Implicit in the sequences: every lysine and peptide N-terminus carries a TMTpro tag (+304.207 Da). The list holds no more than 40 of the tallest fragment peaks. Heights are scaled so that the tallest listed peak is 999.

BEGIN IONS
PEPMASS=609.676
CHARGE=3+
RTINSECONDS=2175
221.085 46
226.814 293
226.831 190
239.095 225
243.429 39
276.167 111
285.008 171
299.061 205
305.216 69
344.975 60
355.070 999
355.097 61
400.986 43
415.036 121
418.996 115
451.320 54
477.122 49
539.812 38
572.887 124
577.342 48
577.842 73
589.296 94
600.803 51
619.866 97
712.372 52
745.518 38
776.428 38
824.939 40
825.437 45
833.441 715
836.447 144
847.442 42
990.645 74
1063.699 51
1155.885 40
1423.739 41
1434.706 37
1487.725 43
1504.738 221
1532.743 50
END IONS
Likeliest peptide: VSQ[+0.9840]EGKPSETR (prob. 40%)
Interpreted peaks: 276.167 (y2+); 305.216 (intact tag); 539.812 (y7++); 589.296 (y5+); 619.866 (b6++); 712.372 (y10++); 776.428 (b9++); 1423.739 (y10+)

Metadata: The enzyme used for digestion was trypsin. Which instrument? Orbitrap Fusion Lumos.